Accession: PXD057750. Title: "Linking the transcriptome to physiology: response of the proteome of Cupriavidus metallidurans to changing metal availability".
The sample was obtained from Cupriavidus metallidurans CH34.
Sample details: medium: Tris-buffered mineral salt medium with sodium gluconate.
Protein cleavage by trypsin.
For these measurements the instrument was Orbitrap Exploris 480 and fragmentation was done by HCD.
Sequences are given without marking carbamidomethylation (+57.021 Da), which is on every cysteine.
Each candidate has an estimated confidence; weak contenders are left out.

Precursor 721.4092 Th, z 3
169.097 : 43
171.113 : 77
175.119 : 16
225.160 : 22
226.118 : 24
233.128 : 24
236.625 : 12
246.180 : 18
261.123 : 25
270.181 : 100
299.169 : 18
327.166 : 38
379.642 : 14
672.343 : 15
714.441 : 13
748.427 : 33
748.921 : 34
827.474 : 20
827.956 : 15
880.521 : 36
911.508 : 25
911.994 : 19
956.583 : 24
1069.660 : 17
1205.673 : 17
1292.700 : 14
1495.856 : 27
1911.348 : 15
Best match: GLVAPAGTPDDVINKLNAAVVK
Conf.: 0.90
Close rivals: nothing close
Molecular formula: C96H164N26O30; Calculated monoisotopic mass: 2161.2107 Da; Neutral mass: 2161.206 Da; Residues the ladder does not order: G1-L2, P5-A6, G7-T8, P9-V12, N14-K15, L16-V20, V21-K22
Assignments:
169.097  int(AP)
171.113  b2
226.118  int(PAG)
246.180  y2
270.181  b3
299.169  int(LNA)
327.166  int(PAGT)
714.441  y7
748.427  y14++
827.474  y16++
911.508  y18++
956.583  y9
1069.660  y10
1495.856  y14